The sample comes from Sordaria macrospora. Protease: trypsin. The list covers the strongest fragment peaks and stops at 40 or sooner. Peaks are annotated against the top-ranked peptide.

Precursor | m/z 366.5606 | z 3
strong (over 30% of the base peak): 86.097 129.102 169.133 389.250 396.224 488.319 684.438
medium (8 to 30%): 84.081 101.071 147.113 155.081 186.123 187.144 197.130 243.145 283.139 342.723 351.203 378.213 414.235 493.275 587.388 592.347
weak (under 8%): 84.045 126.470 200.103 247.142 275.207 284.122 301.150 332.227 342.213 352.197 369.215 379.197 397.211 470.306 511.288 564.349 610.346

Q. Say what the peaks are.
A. y1 (147.113); y2 (275.207); y3 (332.227); y4 (389.250); y5 (488.319); y6 (587.388); y7 (684.438); y7++ (342.723); b2 (200.103); b3 (301.150); b4 (414.235); b5 (511.288); y1-H2O (129.102); b3-H2O (283.139); b3-NH3 (284.122); b4-H2O (396.224); b4-NH3 (397.211); b5-H2O (493.275); b6-H2O (592.347); a1 (101.071); int(PV-CO) (169.133); int(GK) (186.123); int(PV) (197.130); int(GGK) (243.145); int(VGGK) (342.213); Imm-Q-NH3 (84.045); Imm-K-NH3 (84.081); Imm-L/I (86.097)

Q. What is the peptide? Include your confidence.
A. QATLPVVGGKK
Confidence: 99%

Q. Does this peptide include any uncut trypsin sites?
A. 1 (after K10).